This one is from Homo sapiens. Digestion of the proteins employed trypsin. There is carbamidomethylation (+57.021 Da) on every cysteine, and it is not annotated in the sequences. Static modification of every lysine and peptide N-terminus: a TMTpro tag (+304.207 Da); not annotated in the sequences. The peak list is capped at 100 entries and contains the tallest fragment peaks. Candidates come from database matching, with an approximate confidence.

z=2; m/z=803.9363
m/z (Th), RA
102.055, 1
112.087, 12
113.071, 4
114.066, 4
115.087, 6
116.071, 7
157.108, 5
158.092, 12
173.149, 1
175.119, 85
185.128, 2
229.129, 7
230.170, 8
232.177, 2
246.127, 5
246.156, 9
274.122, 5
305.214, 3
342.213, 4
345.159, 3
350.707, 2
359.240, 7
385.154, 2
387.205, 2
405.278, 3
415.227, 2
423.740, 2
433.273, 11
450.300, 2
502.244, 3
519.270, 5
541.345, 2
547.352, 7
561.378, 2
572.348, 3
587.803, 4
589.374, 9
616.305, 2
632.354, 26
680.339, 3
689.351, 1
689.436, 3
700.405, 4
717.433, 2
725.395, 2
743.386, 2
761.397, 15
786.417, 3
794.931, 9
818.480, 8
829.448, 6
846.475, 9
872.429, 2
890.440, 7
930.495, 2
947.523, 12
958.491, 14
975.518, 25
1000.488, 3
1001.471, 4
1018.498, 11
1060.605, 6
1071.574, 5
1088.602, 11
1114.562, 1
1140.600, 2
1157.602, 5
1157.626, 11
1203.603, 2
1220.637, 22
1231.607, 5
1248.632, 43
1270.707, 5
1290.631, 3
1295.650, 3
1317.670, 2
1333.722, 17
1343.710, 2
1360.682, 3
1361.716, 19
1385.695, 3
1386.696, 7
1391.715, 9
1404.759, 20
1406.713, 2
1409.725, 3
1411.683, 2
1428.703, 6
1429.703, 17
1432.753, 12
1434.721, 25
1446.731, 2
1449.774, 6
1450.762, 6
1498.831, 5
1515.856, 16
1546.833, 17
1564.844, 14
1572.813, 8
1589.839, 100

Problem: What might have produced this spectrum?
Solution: QRQEELCLAR
Reliability: near certain
Other contenders: none in contention

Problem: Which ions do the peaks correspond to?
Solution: imm. E at 102.055; imm. R-NH3 at 112.087; y1-H2O at 157.108; y1-NH3 at 158.092; y1 at 175.119; internal LA at 185.128; y2-NH3 at 229.129; internal LC-CO at 246.127; y2 at 246.156; internal LC at 274.122; intact tag at 305.214; y3-NH3 at 342.213; internal CLA at 345.159; y3 at 359.240; internal LCL at 387.205; a1 at 405.278; b1 at 433.273; y4-NH3 at 502.244; y4 at 519.270; a2 at 561.378; b2-NH3 at 572.348; y9²⁺ at 587.803; b2 at 589.374; b7-NH3²⁺ at 616.305; y5 at 632.354; a3 at 689.436; b3-NH3 at 700.405; b3 at 717.433; y6-H2O at 743.386; y6 at 761.397; parent-H2O²⁺ at 794.931; a4 at 818.480; b4-NH3 at 829.448; b4 at 846.475; y7-H2O at 872.429; y7 at 890.440; a5 at 947.523; b5-NH3 at 958.491; b5 at 975.518; y8-H2O at 1000.488; y8-NH3 at 1001.471; y8 at 1018.498; a6 at 1060.605; b6-NH3 at 1071.574; b6 at 1088.602; a7 at 1220.637; b7-NH3 at 1231.607; b7 at 1248.632; a8 at 1333.722; b8-H2O at 1343.710; b8 at 1361.716; a9 at 1404.759; b9 at 1432.753

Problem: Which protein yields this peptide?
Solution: Retinol-binding protein 4 (RBP4, P02753), residues 172 to 181.

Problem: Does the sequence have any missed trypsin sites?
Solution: Cleavage did not occur after R2; the total is 1.